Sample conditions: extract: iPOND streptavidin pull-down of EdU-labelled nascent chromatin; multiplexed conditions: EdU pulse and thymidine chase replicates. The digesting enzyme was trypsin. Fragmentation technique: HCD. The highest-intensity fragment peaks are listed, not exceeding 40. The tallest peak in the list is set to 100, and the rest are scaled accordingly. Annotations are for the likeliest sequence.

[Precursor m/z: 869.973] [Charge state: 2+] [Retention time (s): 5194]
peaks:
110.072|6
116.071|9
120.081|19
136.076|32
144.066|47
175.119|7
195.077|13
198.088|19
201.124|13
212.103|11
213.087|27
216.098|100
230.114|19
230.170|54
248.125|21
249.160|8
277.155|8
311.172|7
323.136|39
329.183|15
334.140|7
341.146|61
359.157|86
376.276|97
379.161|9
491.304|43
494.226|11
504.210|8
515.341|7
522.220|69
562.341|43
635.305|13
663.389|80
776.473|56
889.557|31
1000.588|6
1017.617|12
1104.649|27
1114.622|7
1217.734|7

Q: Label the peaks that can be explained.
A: 116.071 a(1), 136.076 imm. Y, 144.066 b(1), 198.088 internal-SQ-H2O, 201.124 internal-LS, 213.087 b(2)-H2O, 216.098 internal-SQ, 230.170 whole tag, 249.160 internal-YL-CO, 277.155 internal-YL, 311.172 internal-LSQ-H2O, 329.183 internal-LSQ, 341.146 b(3)-H2O, 359.157 b(3), 376.276 y(1), 379.161 internal-SQY, 491.304 y(2), 494.226 a(4), 504.210 b(4)-H2O, 522.220 b(4), 562.341 y(3), 635.305 b(5), 663.389 y(4), 776.473 y(5), 889.557 y(6), 1000.588 y(7)-NH3, 1017.617 y(7), 1104.649 y(8), 1217.734 y(9)

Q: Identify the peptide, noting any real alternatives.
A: [Acetyl]-TSQYLSQLITADK[TMT6plex], 0.99

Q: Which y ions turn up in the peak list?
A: y1, y2, y3, y4, y5, y6, y7, y8 and y9.

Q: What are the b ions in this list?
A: b1, b3, b4 and b5.

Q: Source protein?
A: LD33138p (Mtx2, Q9VW58), residues 2 to 14.

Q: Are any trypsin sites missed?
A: Zero.